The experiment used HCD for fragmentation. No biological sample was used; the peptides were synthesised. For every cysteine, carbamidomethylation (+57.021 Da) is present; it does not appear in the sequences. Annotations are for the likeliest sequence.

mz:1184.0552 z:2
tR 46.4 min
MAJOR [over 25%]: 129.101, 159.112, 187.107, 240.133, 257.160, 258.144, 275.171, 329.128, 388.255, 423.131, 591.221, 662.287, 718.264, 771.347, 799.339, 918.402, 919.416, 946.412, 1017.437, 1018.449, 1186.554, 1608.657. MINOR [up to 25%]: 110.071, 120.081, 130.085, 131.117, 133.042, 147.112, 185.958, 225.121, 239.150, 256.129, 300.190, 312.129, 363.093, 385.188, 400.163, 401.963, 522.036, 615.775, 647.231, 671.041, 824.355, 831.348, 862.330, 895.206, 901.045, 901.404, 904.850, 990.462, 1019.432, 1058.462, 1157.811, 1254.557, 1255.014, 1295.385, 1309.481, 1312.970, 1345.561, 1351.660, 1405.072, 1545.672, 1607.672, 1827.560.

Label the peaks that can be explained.
110.071 → imm H
120.081 → imm F
129.101 → y1-H2O
130.085 → y1-NH3
133.042 → imm C(cam)
147.112 → y1
159.112 → a2
187.107 → b2
240.133 → internal APA
257.160 → y2-H2O
258.144 → y2-NH3
275.171 → y2
300.190 → b3
329.128 → internal PAC
363.093 → internal CSD
388.255 → y3
400.163 → internal DHF
423.131 → internal CFD
591.221 → internal PACFD
662.287 → b6
771.347 → a7
799.339 → b7
946.412 → b8
1017.437 → b9
1018.449 → b9 isotope
1345.561 → b12
1607.672 → b14

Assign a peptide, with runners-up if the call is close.
SVICSDHFAPACFDVSSVIQK
Chance of being right: 0.99

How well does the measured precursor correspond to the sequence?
-3.2 ppm, based on a calculated m/z of 1184.0590.

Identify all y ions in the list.
y1, y2 and y3.

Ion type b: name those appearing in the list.
b2, b3, b6, b7, b8, b9, b12 and b14.